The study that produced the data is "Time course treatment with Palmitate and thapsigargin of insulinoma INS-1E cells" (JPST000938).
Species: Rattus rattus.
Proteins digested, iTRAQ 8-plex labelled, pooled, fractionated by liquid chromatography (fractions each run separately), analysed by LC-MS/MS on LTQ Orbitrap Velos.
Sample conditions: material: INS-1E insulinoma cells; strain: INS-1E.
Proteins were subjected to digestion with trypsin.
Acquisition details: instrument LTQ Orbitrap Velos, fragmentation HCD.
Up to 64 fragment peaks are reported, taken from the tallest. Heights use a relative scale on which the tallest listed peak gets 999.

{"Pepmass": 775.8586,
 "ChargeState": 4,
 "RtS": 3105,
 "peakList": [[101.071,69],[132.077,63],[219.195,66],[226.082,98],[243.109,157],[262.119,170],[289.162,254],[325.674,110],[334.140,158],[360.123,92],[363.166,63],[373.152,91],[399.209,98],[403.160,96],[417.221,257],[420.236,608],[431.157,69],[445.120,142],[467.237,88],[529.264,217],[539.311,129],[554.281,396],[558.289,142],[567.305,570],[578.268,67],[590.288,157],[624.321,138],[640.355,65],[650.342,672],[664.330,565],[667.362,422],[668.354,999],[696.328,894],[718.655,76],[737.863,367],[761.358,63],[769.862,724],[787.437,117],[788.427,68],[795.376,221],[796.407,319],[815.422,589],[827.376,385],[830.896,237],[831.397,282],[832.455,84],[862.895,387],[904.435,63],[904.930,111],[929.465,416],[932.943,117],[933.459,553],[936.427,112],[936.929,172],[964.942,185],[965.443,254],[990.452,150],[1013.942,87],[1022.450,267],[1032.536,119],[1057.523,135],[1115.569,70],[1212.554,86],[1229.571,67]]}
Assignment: [iTRAQ8plex]-DFTFNQDGFADFPDM[Oxidation]VHELHQGGR
Probability: 99%
Lower-ranked matches: none
Mods: an iTRAQ 8-plex tag on the N-terminus and oxidation on M15 | Calculated mass: 3099.4088 Da | Intensity explained: 92% | Bonds covered: 20 of 23 | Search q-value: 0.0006
Fragment assignments:
101.071 → Imm-Q
243.109 → int. NQ
262.119 → int. FN
289.162 → y3
325.674 → y6-NH3 2+
334.140 → int. FAD
360.123 → int. PDM[Oxidation]
363.166 → int. TFN
399.209 → y4-H2O
417.221 → y4
420.236 → b1
467.237 → y8 2+
539.311 → a2
554.281 → y5
558.289 → y10-CH4SO 2+
567.305 → b2
590.288 → y10 2+
640.355 → a3
650.342 → b3-H2O
664.330 → y12-CH4SO 2+
667.362 → y6
668.354 → b3
696.328 → y12 2+
737.863 → y13-CH4SO 2+
761.358 → y13-NH3 2+
769.862 → y13 2+
787.437 → a4
788.427 → a4 iso1
795.376 → y14-CH4SO 2+
796.407 → y7
815.422 → b4
827.376 → y14 2+
830.896 → y15-CH4SO 2+
831.397 → y15-CH4SO 2+ iso1
862.895 → y15 2+
904.435 → y16-CH4SO 2+
904.930 → y16-CH4SO 2+ iso1
929.465 → b5
932.943 → y17-CH4SO 2+
933.459 → y8
936.427 → y16 2+
936.929 → y16 2+ iso1
964.942 → y17 2+
965.443 → y17 2+ iso1
990.452 → y18-CH4SO 2+
1013.942 → y18-NH3 2+
1022.450 → y18 2+
1032.536 → y9
1057.523 → b6
1115.569 → y10-CH4SO
1212.554 → b8-NH3
1229.571 → b8